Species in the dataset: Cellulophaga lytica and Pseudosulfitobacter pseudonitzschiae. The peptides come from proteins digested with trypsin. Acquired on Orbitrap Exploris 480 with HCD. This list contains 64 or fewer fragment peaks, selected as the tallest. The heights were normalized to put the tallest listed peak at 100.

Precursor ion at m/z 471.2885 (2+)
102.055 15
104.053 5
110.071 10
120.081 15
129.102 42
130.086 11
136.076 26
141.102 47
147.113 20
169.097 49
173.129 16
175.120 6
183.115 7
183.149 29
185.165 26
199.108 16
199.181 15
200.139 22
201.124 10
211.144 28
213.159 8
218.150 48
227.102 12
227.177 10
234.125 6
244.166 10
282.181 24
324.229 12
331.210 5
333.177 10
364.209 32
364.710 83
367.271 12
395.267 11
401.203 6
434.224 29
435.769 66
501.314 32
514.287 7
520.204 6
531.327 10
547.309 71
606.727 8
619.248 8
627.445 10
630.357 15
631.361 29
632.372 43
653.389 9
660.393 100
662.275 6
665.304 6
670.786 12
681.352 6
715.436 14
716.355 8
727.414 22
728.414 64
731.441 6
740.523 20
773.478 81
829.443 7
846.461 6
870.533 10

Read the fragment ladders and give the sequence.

The neutral mass is 940.562 Da for the 2+ precursor at m/z 471.2885.

Starting from water plus a proton (19.018), the y series reads from the C-terminus:
y1 147.113: +128.095 = K
y2 218.150: +71.037 = A
y3 333.177: +115.027 = D
y4 434.224: +101.047 = T
y5 547.309: +113.085 = L/I
y6 660.393: +113.084 = L/I
y7 773.478: +113.085 = L/I
y8 870.533: +97.055 = P
From the last y ion to the intact peptide (MH+): 71.04 = A

b ions, from the N-terminus, starting at a proton (1.007):
b2 169.097: +168.090 = a gap consistent with A + P
b3 282.181: +113.084 = L/I
b4 395.267: +113.086 = L/I

The peptide in the match is APLIITDAK, at 940.559 Da by calculation. The ladders do not distinguish L from I.

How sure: secure, 99%
Fragment annotation: 660.39 y6, 773.48 y7, 547.31 y5, 435.77 y8^2+, 169.10 b2, 218.15 y2, 141.10 a2, 129.10 y1-18, 183.15 PL-28 internal, 434.22 y4, 211.14 PL internal, 282.18 b3, 200.14 y2-18, 147.11 y1, 199.18 LI-28 internal, 367.27 a4, 324.23 PLI internal, 395.27 b4, 130.09 y1-17, 227.18 LI internal, 870.53 y8, 201.12 y2-17, 333.18 y3, 653.39 PLIITD internal, 401.20 ITDA internal
Likely co-fragmented peptide: LVPEGIVGR (2+), giving 175.12 y1, 213.16 b2, 331.21 y3, 501.31 y5, 630.36 y6, 727.41 y7